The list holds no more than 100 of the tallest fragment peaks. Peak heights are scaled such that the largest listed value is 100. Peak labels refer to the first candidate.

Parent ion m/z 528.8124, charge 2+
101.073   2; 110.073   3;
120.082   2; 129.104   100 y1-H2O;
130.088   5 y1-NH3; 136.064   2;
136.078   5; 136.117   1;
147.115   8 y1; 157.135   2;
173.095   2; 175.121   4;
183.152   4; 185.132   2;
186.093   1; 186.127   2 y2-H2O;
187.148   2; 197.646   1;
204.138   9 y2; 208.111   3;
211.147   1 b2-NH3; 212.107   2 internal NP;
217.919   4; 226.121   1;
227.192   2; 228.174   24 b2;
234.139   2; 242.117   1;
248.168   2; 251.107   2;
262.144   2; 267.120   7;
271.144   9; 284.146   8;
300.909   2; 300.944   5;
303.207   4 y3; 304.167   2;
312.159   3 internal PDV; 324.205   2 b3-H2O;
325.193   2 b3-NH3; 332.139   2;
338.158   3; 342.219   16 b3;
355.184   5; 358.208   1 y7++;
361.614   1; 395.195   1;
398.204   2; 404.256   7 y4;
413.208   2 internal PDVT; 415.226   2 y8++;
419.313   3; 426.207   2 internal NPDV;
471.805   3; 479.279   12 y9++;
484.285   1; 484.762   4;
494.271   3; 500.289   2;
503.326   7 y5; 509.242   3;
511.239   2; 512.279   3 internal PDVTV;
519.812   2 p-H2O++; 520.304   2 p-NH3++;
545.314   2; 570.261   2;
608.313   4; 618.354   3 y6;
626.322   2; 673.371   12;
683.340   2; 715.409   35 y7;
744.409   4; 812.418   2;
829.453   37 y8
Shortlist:
1. VKNPDVTVGK, 99%
Molecular formula: C46H81N13O15
Error: +12.0 ppm
Explained intensity: 67%
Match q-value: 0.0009
Protein match: Elongation factor Ts (tsf, A0A1D2K631)
Taxon: Brochothrix thermosphacta
Precursor neutral mass: 1055.610 Da
Specificity: one end was not made by the enzyme
Stretches of unproven order: none

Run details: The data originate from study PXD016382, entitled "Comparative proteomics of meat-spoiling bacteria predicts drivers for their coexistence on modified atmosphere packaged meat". Five meat-spoiling bacteria (Brochothrix thermosphacta and four lactic acid bacteria of the genera Carnobacterium and Leuconostoc) were grown in a meat simulation medium under constant aeration with air, 100% N2, 30% CO2/70% O2 or 30% CO2/70% N2. The study asks how oxygen and carbon dioxide reshape each species' proteome, using label-free quantitative proteomics of exponential-phase cells from triplicate cultures. Conditions of this sample: material: bacterial cells; medium: meat simulation medium; time: exponential growth phase. The peptides come from proteins digested with trypsin. The peptide ions were fragmented by HCD; the mass spectrometer was Q Exactive HF-X.